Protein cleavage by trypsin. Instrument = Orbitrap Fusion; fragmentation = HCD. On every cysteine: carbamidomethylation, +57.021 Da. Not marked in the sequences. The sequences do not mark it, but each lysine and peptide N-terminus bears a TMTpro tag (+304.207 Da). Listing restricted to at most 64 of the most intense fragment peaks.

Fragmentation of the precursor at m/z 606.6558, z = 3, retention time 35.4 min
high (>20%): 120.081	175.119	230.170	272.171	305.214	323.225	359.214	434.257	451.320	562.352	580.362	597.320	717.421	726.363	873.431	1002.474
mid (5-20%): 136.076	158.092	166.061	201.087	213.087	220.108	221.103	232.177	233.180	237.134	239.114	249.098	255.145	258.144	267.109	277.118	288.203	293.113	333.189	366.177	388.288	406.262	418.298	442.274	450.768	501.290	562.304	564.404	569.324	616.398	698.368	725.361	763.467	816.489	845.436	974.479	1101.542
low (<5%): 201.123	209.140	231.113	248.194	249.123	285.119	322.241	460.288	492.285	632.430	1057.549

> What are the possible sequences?
EYEFEVHEK, 99%

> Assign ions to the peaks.
mz,ion
120.081,imm F
136.076,imm Y
209.140,int(VH-CO)
237.134,int(VH)
239.114,int(HE-CO)
249.098,int(HE-H2O)
249.123,int(EF-CO)
267.109,int(HE)
277.118,int(EF)
293.113,int(YE)
305.214,intact tag
359.214,y3^2
366.177,int(EVH)
406.262,a1
434.257,b1
451.320,y1
562.352,y2-H2O
569.324,a2
580.362,y2
597.320,b2
698.368,a3
717.421,y3
726.363,b3
816.489,y4
845.436,a4
873.431,b4
974.479,a5
1002.474,b5
1101.542,b6

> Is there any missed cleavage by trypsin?
No missed cleavages.

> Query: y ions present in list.
y1, y2, y3 and y4.

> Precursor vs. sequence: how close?
The calculated m/z comes out at 606.6570, for an error of -2.0 ppm.